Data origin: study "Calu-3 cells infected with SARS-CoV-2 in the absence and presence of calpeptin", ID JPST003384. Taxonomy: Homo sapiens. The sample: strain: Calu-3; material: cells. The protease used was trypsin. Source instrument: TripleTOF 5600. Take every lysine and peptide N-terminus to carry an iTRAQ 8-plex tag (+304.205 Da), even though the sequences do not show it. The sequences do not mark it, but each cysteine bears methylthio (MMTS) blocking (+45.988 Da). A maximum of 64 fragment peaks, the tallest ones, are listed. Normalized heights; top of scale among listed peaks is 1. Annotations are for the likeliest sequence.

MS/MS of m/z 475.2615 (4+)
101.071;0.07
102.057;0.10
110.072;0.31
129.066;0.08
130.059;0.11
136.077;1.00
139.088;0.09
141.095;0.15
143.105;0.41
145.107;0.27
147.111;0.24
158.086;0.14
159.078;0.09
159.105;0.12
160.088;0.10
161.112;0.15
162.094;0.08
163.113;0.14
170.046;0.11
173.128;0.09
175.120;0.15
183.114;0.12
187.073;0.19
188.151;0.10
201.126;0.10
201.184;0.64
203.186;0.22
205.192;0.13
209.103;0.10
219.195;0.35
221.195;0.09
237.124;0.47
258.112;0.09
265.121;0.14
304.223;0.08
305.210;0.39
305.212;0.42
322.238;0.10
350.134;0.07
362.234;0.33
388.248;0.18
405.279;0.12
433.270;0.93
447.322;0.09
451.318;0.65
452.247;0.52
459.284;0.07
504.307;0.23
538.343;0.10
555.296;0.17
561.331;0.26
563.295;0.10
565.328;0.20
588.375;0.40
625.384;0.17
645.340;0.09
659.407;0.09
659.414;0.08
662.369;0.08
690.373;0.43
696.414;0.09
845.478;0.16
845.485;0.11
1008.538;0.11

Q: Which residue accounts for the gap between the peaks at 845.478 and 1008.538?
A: The match is tyrosine (Y): gap 163.060, residue mass 163.063.

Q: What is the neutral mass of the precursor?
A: 1897.017 Da; that is (m/z − 1.00728) times 4.

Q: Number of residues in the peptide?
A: It contains 12 residues.

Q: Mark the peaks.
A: y1 = 451.318, y2 = 588.375, y3 = 659.414, y5 = 845.478, y6 = 1008.538, y7(2+) = 555.296, b1 = 433.270, b2 = 504.307, b3 = 561.331, b4 = 690.373, a1 = 405.279, int. YAD = 350.134, imm(Q) = 101.071, imm(H) = 110.072, imm(Y) = 136.077, cleaved tag = 305.212

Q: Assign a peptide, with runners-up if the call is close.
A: QAGEVTYADAHK, probability 99%

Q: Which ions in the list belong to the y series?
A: y1, y2, y3, y5, y6 and y7.

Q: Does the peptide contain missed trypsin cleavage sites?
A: Zero.

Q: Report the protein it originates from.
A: Serine/arginine-rich splicing factor 4 (SRSF4, Q08170), residues 126 to 137; it is shared, with other genes numbering 1.

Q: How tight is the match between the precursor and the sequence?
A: The m/z should be 475.2612 in theory, so the error is +0.7 ppm.